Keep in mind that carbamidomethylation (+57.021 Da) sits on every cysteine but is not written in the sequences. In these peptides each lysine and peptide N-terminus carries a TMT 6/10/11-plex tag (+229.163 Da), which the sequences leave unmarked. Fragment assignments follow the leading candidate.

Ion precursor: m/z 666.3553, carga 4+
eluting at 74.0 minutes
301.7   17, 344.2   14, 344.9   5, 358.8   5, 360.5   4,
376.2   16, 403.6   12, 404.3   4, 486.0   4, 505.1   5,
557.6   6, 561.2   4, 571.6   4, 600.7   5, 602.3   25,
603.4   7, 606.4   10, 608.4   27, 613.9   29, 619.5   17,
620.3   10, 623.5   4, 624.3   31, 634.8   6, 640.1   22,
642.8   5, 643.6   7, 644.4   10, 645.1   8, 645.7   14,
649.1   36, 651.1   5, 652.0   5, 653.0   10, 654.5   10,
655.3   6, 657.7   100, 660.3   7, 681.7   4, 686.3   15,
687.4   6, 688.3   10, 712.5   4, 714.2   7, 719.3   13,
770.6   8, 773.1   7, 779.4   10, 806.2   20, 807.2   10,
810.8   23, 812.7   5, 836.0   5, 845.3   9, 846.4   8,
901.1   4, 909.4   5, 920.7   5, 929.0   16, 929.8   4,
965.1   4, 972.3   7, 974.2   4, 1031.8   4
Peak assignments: 301.7: y3^2, 376.2: y1, 505.1: y2, 602.3: y3, 603.4: y3 M+1, 606.4: b3, 624.3: b9^2, 644.4: y9^2, 688.3: b10^2, 719.3: b4, 779.4: b12-H2O^2, 806.2: b5, 807.2: b5 M+1, 845.3: y5, 909.4: b14^2, 929.0: y14^2, 972.3: y15^2
Best hit: TQFLSPTQNESLLEENPEK
Assignment confidence: 0.99
Formula: C111[13C]8H190N26[15N]2O40
Monoisotopic mass: 2661.3903 Da
Error: +0.7 ppm
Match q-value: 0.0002
From protein: AP-3 complex subunit beta-2 (Ap3b2, Q9JME5)
Taxon: Mus musculus
Stretches of unproven order: T1-F3, P6-N9, S11-E14, E15-N16

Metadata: The sample was taken from Mus musculus. The peptides result from digestion with trypsin. Fragmentation was done with CID. Fragments were measured at unit resolution, so match them within 0.5 m/z.